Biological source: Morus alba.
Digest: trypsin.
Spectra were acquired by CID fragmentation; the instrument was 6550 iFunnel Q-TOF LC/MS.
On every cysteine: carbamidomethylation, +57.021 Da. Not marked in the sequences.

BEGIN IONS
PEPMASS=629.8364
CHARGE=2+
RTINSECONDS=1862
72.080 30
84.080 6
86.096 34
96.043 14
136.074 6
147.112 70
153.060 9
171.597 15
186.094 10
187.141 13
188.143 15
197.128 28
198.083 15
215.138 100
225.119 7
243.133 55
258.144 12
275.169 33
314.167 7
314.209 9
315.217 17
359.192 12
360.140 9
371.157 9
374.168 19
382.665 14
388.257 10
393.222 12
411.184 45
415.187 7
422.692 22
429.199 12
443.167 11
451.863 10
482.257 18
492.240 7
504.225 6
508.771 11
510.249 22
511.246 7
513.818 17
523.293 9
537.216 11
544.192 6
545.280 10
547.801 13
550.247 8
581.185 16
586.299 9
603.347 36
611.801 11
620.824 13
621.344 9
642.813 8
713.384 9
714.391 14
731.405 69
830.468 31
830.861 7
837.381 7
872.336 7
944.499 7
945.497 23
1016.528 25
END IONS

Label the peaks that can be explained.
147.112 (y1) | 275.169 (y2) | 388.257 (y3) | 603.347 (y5) | 731.405 (y6) | 830.468 (y7) | 945.497 (y8) | 1016.528 (y9) | 508.771 (y9 2+) | 243.133 (b2) | 314.167 (b3) | 429.199 (b4) | 258.144 (y2-NH3) | 713.384 (y6-H2O) | 714.391 (y6-NH3) | 225.119 (b2-H2O) | 411.184 (b4-H2O) | 510.249 (b5-H2O) | 215.138 (a2) | 620.824 (prec-H2O 2+) | 72.080 (imm V) | 84.080 (imm K-NH3) | 86.096 (imm L/I)

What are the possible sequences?
EIADVQSQIQK (firm, 99%)

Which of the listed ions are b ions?
b2, b3 and b4.

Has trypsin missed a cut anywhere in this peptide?
The peptide contains none.